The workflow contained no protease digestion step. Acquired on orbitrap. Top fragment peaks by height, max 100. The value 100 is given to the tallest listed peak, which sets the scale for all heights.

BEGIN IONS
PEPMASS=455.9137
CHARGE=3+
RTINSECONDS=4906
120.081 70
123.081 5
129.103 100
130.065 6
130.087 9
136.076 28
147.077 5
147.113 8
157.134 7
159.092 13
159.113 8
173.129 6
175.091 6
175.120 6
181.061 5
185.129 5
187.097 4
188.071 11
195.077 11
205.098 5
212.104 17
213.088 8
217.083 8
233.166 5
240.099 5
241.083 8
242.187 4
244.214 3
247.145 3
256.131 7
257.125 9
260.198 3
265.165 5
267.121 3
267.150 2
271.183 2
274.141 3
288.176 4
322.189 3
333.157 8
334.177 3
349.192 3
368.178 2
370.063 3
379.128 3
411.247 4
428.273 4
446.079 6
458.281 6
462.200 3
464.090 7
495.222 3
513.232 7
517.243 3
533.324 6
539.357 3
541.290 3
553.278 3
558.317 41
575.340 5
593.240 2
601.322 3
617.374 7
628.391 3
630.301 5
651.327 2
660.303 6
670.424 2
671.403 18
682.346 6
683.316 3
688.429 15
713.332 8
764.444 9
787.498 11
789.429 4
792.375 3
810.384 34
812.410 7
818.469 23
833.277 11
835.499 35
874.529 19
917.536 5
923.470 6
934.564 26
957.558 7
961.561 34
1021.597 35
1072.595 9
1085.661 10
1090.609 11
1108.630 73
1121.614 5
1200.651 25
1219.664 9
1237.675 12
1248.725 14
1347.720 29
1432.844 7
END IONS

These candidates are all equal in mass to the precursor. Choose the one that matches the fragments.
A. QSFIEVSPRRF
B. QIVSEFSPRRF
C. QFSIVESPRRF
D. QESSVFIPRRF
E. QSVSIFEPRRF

QESSVFIPRRF, listed as D.

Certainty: high
Fragment ions:
322.189 → y2
575.340 → y4
288.176 → y4 2+
688.429 → y5
835.499 → y6
934.564 → y7
1021.597 → y8
1108.630 → y9
1237.675 → y10
1200.651 → b10
558.317 → y4-NH3
671.403 → y5-NH3
818.469 → y6-NH3
917.536 → y7-NH3
1219.664 → y10-H2O
240.099 → b2-H2O
241.083 → b2-NH3
513.232 → b5-H2O
660.303 → b6-H2O
256.131 → int SSV-H2O
274.141 → int SSV
334.177 → int SVF
120.081 → imm(F)